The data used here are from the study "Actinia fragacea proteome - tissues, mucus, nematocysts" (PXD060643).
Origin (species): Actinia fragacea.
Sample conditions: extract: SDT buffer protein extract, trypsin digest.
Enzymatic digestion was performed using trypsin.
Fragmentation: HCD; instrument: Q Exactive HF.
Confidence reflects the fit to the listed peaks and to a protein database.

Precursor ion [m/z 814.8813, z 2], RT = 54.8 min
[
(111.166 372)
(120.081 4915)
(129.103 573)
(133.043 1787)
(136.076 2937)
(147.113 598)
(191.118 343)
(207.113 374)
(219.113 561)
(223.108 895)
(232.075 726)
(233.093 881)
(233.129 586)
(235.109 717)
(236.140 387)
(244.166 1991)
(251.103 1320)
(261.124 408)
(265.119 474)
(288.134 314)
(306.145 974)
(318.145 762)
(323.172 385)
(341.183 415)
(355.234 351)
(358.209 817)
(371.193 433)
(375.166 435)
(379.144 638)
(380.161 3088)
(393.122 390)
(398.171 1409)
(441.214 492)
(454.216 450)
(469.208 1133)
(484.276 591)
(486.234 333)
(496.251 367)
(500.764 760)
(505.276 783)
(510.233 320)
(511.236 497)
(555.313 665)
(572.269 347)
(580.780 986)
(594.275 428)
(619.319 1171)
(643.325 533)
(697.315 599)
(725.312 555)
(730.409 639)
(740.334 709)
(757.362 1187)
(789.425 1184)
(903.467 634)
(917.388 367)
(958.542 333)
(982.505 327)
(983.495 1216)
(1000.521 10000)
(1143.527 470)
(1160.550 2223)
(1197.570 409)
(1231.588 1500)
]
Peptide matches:
* YSFAC(+57.02)PNGLNFNPK | 0.99
Mods: carbamidomethylation on C5
Elemental formula: C74H105N19O21S
Measured neutral mass: 1627.748 Da
Labelled peaks: {"y9": 1000.52, "Imm-F": 120.08, "b3-18": 380.16, "Imm-Y": 136.08, "y10": 1160.55, "y2": 244.17, "Imm-C(cam)": 133.04, "y11": 1231.59, "b3": 398.17, "b2": 251.10, "y9-17": 983.50, "y7": 789.43, "y5": 619.32, "b4": 469.21, "y10(2+)": 580.78, "int SFA": 306.15, "a2": 223.11, "b2-18": 233.09, "y3": 358.21, "y4": 505.28, "y9(2+)": 500.76, "int AC(+57.02)": 232.08, "int SF": 235.11, "int FAC(+57.02)": 379.14, "y8": 903.47, "y1": 147.11, "y1-18": 129.10, "int FA": 219.11, "int PNGLNF": 643.33, "a4": 441.21, "y10-17": 1143.53, "y3-17": 341.18, "int SF-28": 207.11, "int PNGLN": 496.25, "y10-17(2+)": 572.27, "int FA-28": 191.12, "int SFA-18": 288.13}